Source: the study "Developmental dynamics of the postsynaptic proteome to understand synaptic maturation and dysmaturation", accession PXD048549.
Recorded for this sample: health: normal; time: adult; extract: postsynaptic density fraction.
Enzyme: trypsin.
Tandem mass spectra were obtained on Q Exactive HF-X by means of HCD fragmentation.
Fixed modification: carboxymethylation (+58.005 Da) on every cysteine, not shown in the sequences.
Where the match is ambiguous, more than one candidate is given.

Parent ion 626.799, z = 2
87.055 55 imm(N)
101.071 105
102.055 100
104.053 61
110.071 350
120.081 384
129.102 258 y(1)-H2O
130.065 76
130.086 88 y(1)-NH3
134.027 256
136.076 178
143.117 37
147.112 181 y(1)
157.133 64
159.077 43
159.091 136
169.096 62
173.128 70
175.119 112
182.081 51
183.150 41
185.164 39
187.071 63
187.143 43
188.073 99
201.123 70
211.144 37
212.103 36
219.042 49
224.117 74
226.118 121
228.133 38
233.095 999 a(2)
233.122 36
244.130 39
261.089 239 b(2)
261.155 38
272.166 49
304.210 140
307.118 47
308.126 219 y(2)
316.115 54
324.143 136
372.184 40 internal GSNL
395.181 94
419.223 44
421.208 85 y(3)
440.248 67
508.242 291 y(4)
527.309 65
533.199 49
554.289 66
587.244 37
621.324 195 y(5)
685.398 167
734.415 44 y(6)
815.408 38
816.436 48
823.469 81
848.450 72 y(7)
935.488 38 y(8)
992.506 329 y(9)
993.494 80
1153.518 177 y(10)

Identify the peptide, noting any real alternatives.
VCGSNLLSICK
P(correct): 0.99

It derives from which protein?
Myelin proteolipid protein (Plp1, P60202, Mus musculus), residues 219 to 229; it is shared, with other genes numbering 1.

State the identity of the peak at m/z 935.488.
The peak at m/z 935.488 comes from y(8), that is, the last 8 residues (SNLLSICK), charge 1+.